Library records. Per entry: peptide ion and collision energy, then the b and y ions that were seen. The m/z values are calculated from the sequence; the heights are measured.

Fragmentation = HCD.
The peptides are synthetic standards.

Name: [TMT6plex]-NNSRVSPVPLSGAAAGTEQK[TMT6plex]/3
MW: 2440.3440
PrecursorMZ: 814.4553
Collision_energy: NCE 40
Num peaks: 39
344.21 170 b1
351.20 280 b4++
376.28 999 y1
400.73 50 b5++
444.25 270 b6++
458.26 140 b2
492.77 180 b7++
504.33 699 y2
542.31 500 b8++
545.29 140 b3
590.84 420 b9++
633.38 669 y3
647.38 310 b10++
679.88 30 y12++
690.89 290 b11++
701.39 140 b4
719.40 669 b12++
734.42 300 y4
754.92 659 b13++
790.44 370 b14++
791.45 859 y5
800.46 70 b5
825.96 120 b15++
854.47 100 b16++
862.48 629 y6
887.49 150 b6
933.52 440 y7
969.52 70 b18++
984.54 90 b7
1004.56 110 y8
1049.58 100 y19++
1061.58 230 y9
1083.61 460 b8
1148.61 340 y10
1261.69 100 y11
1293.75 40 b10
1358.75 220 y12
1437.80 60 b12
1508.84 40 b13

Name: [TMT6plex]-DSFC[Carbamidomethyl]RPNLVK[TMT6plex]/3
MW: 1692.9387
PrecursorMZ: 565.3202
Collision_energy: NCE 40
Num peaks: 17
345.20 410 b1
376.28 999 y1
432.23 360 b2
448.22 120 b5++
475.34 559 y2
478.32 50 y6++
553.77 60 b7++
558.33 60 y7++
579.30 400 b3
588.43 160 y3
610.31 120 b8++
631.87 80 y8++
659.84 110 b9++
675.38 410 y9++
702.47 150 y4
739.33 200 b4
799.52 559 y5

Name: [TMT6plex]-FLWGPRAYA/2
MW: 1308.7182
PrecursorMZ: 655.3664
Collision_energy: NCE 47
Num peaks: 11
253.12 100 y2
377.24 999 b1
490.32 719 b2
493.79 60 b6++
577.31 90 y5
634.33 110 y6
676.40 220 b3
733.42 310 b4
820.41 90 y7
830.48 20 b5
933.49 50 y8

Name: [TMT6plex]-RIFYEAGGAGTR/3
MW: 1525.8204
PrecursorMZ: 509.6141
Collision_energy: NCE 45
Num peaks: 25
175.12 999 y1
193.64 440 b1++
250.18 60 b2++
276.17 80 y2
323.72 140 b3++
333.19 200 y3
386.27 220 b1
404.23 120 y4
405.25 130 b4++
461.25 290 y5
469.77 330 b5++
499.36 50 b2
505.29 150 b6++
518.27 689 y6
533.80 330 b7++
562.31 519 b8++
589.31 669 y7
597.83 50 b9++
646.42 140 b3
718.35 290 y8
809.49 50 b4
881.41 140 y9
938.53 160 b5
1028.48 120 y10
1123.61 100 b8

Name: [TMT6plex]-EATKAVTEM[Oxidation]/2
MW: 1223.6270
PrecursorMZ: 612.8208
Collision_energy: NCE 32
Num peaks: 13
166.05 899 y1
295.10 140 y2
365.72 50 b5++
396.14 270 y3
415.25 40 b6++
465.78 80 b7++
495.21 50 y4
530.30 60 b8++
659.39 230 b4
730.43 559 b5
829.50 999 b6
930.55 400 b7
1059.59 260 b8

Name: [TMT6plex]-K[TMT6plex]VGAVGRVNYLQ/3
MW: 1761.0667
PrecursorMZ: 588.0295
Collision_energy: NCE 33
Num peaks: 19
260.16 562 y2
294.22 999 b1++
343.75 780 b2++
372.26 468 b3++
407.78 655 b4++
423.22 62 y3
457.32 500 b5++
485.83 125 b6++
563.88 187 b7++
587.43 437 b1
613.41 62 b8++
670.43 250 b9++
751.96 749 b10++
808.51 874 b11++
849.46 219 y7
948.53 187 y8
1019.56 125 y9
1076.58 343 y10
1175.65 250 y11

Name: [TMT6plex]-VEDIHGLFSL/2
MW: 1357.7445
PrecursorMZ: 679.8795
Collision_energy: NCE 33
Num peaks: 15
110.07 60 imm H
219.13 30 y2
366.20 30 y3
412.23 230 b5++
440.74 999 b6++
497.28 450 b7++
570.82 150 b8++
573.31 180 b3
614.33 60 b9++
673.37 20 y6
686.39 100 b4
786.45 10 y7
823.45 50 b5
880.47 20 b6
993.56 10 b7

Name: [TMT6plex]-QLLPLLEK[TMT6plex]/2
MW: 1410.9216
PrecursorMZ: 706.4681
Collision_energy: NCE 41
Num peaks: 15
358.23 989 b1
376.28 380 y1
414.77 20 y5++
471.31 999 b2
505.32 220 y2
584.40 629 b3
618.40 230 y3
681.45 50 b4
731.49 80 y4
794.53 100 b5
828.54 929 y5
907.62 70 b6
941.62 140 y6
1036.66 20 b7
1054.71 110 y7

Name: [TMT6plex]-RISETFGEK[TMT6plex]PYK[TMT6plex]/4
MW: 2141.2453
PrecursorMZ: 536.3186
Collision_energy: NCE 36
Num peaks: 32
193.64 83 b1++
250.18 14 b2++
293.70 55 b3++
318.70 139 y3++
358.22 208 b4++
376.28 333 y1
386.27 42 b1
408.74 111 b5++
482.28 83 b6++
497.33 250 y4++
502.96 250 b9+++
510.79 69 b7++
535.31 28 b10+++
539.34 180 y2
561.85 111 y5++
575.31 250 b8++
586.33 14 y11+++
589.67 55 b11+++
590.36 624 y6++
636.39 999 y3
663.89 375 y7++
714.42 291 y8++
715.43 111 b4
753.94 208 b9++
778.94 42 y9++
816.48 42 b5
822.46 42 y10++
879.00 28 y11++
884.00 42 b11++
963.55 28 b6
1020.57 42 b7
1149.61 125 b8

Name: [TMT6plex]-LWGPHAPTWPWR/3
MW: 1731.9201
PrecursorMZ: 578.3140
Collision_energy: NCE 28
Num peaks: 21
175.12 40 y1
343.25 10 b1
410.74 999 b5++
421.72 190 y6++
446.26 669 b6++
457.24 40 y7++
458.25 70 y3
494.78 10 b7++
529.33 10 b2
545.31 30 b8++
574.29 20 y9++
586.36 160 b3
638.35 20 b9++
644.33 50 y4
683.41 40 b4
745.38 40 y5
820.47 40 b5
842.43 519 y6
891.50 60 b6
913.47 100 y7
1050.53 10 y8

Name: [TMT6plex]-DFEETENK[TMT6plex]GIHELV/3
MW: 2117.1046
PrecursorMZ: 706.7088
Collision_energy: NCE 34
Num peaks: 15
118.09 30 y1
231.17 30 y2
345.20 130 b1
492.27 80 b2
497.27 70 y4
621.31 180 b3
726.37 200 b8++
750.35 180 b4
754.89 999 b9++
811.43 579 b10++
851.40 60 b5
879.96 40 b11++
944.48 20 b12++
980.44 60 b6
1094.48 30 b7

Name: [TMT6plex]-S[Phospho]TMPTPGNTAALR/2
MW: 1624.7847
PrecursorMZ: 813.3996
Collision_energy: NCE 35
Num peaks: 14
175.12 719 y1
288.20 80 y2
359.24 90 y3
397.17 240 b1
430.28 100 y4
498.22 50 b2
629.26 180 b3
702.39 50 y7
799.44 539 y8
827.36 100 b5
900.49 70 y9
997.54 999 y10
1128.58 210 y11
1229.63 230 y12

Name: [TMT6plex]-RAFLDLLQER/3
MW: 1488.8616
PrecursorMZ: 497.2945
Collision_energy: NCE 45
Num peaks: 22
175.12 410 y1
193.64 180 b1++
229.16 60 b2++
302.69 70 b3++
304.16 70 y2
359.23 50 b4++
386.27 30 b1
416.75 999 b5++
432.22 150 y3
457.31 20 b2
473.29 100 b6++
529.83 20 b7++
545.30 190 y4
604.38 40 b3
658.39 200 y5
717.46 30 b4
773.42 110 y6
832.49 230 b5
886.50 30 y7
945.57 50 b6
1033.57 20 y8
1104.60 20 y9

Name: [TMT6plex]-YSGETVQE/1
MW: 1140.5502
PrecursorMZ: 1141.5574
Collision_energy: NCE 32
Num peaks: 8
276.12 40 y2
393.23 390 b1
480.27 220 b2
537.29 140 b3
666.33 779 b4
767.38 999 b5
866.45 669 b6
994.50 539 b7